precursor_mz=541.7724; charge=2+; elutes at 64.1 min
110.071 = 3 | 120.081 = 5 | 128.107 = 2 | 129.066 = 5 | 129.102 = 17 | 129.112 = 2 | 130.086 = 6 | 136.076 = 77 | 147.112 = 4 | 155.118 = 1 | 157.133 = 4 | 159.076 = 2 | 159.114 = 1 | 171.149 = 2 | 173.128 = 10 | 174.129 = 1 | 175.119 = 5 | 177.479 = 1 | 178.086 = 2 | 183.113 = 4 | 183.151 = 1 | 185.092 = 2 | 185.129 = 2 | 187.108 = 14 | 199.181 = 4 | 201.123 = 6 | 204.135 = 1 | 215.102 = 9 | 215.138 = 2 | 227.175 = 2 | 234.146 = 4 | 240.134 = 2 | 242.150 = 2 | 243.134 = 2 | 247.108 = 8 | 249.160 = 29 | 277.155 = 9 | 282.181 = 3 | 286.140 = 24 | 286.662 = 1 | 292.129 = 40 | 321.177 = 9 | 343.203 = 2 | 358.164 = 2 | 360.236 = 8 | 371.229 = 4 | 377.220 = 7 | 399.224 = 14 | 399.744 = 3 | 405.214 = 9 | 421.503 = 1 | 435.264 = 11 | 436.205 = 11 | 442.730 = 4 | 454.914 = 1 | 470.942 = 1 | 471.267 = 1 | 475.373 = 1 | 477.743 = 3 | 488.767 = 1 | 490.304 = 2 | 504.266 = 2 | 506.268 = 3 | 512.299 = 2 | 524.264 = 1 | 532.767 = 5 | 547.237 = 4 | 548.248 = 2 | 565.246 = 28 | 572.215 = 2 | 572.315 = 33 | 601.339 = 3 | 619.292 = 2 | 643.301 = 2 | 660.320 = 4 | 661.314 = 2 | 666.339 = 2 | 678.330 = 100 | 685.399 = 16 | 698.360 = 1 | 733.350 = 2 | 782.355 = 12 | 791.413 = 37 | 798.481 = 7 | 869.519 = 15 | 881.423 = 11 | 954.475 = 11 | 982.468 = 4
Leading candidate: GAYILEDSSK, 0.99
Modifications: none; Chemical formula: C47H75N11O18; Theoretical neutral mass: 1081.5292 Da; Precursor error: +1.0 ppm; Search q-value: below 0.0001; Order not fixed by the main ion series: G1-A2
Peak annotations: 129.066 (b2) | 129.102 (y1-18) | 130.086 (y1-17) | 136.076 (imm. Y) | 147.112 (y1) | 199.181 (int IL-28) | 215.138 (int LE-28) | 227.175 (int IL) | 234.146 (y2) | 243.134 (int LE) | 249.160 (int YI-28) | 277.155 (int YI) | 292.129 (b3) | 321.177 (y3) | 358.164 (int LED) | 377.220 (a4) | 405.214 (b4) | 436.205 (y4) | 477.743 (y8^2) | 532.767 (precursor-18^2) | 547.237 (y5-18) | 565.246 (y5) | 660.320 (y6-18) | 678.330 (y6) | 791.413 (y7) | 954.475 (y8)
Probably co-isolated: VTVYDEVEK (2+), giving 201.123 (b2) | 504.266 (y4) | 619.292 (y5) | 782.355 (y6) | 881.423 (y7) | 982.468 (y8)

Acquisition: Sample details: material: cell lysate; treatment: vehicle (DMSO); time: 4 h. The peptides come from proteins digested with trypsin. MS/MS acquired on Orbitrap Fusion.